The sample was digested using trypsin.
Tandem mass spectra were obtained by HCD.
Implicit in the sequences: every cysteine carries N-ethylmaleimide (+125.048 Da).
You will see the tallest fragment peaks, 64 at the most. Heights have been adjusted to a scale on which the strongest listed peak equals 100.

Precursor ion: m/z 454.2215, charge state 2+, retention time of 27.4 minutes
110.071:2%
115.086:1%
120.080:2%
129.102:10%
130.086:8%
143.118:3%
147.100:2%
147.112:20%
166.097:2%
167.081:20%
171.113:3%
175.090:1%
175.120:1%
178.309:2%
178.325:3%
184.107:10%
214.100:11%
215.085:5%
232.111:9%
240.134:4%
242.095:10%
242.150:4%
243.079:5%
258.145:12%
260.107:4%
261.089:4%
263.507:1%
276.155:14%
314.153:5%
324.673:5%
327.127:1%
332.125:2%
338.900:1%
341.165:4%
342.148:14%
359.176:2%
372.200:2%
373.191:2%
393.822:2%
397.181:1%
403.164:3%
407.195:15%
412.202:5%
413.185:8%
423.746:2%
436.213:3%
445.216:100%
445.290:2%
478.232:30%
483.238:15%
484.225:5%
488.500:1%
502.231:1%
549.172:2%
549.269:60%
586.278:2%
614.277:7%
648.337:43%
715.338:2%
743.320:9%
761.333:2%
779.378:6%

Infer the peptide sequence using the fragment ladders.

In neutral form, the 2+ precursor at m/z 454.2215 has a mass of 906.428 Da.

From the C-terminus, the y series, with water plus one proton (19.018) as its origin:
y1 147.112: +128.094 = K
y2 276.155: +129.043 = E
y3 407.195: +131.040 = M
y4 478.232: +71.037 = A
y5 549.269: +71.037 = A
y6 648.337: +99.068 = V
y7 779.378: +131.041 = M
Delta mass, final y ion to intact peptide (MH+): 128.06 = Q

b series | from N-terminus | start H+ (1.007):
b2 260.107: +259.100 = a gap that could be M + Q
b3 359.176: +99.069 = V
b? 761.333: +402.157 = a gap, left open
Remainder from the last b ion to MH+ minus water: 128.09 = K

QMVAAMEK is the matched peptide, and its calculated mass is 906.430 Da.

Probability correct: 0.99
Assigned peaks:
129.102: y1-18
130.086: y1-17
143.118: VA-28 internal
147.112: y1
171.113: VA internal
232.111: a2
242.095: b2-18
242.150: VAA internal
243.079: b2-17
258.145: y2-18
260.107: b2
261.089: ME internal
276.155: y2
324.673: y6^2
332.125: AME internal
341.165: b3-18
342.148: b3-17
359.176: b3
373.191: MVAA internal
403.164: AAME internal
407.195: y3
412.202: b4-18
413.185: b4-17
445.216: precursor-18^2
478.232: y4
483.238: b5-18
484.225: b5-17
549.269: y5
614.277: b6-18
648.337: y6
743.320: b7-18
761.333: b7
779.378: y7